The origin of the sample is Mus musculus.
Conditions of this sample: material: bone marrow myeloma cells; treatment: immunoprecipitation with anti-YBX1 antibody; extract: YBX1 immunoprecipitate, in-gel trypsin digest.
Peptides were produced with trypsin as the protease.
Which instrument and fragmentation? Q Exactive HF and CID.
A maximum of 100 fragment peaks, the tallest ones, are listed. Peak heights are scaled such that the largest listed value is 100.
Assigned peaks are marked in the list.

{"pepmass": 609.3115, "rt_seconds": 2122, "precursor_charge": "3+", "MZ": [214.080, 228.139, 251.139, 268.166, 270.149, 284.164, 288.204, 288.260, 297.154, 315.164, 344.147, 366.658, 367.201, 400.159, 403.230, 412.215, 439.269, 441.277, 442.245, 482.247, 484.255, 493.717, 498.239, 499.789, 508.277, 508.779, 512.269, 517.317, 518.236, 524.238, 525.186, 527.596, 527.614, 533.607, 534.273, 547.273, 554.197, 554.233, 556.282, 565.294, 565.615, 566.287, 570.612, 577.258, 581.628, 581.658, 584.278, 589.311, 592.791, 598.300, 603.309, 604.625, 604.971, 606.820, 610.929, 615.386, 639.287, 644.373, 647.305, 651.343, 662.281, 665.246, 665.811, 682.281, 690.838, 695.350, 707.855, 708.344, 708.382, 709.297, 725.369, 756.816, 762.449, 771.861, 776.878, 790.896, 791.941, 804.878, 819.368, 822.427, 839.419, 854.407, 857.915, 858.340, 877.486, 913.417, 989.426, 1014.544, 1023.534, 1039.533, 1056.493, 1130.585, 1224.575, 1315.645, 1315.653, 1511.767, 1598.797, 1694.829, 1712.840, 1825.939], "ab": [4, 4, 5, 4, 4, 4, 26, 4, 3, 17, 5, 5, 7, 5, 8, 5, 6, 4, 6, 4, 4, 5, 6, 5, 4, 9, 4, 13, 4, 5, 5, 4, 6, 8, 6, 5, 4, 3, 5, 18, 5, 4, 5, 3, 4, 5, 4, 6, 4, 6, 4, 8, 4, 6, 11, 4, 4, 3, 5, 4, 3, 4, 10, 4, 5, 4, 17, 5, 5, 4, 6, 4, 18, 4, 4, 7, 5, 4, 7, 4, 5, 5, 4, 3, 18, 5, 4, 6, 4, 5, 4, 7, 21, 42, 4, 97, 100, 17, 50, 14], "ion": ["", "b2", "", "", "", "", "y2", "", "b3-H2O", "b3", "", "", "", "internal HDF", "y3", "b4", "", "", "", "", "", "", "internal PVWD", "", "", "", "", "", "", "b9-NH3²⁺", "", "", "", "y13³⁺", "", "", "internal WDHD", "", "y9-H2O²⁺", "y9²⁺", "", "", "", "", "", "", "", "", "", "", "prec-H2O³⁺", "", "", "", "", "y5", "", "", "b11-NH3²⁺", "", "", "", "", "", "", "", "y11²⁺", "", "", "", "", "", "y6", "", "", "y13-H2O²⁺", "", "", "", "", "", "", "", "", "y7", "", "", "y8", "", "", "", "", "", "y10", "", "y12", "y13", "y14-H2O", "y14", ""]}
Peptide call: LNSPVWDHDFVLDIR
Probability: 99%
Alternatives: none
Formula: C84H124N22O24; Calculated monoisotopic mass: 1824.9159 Da; Share of listed intensity explained: 56%; Backbone bonds with an ion: 12 of 14; Taxon: Mus musculus; Stretches of unproven order: V11-L12, I14-R15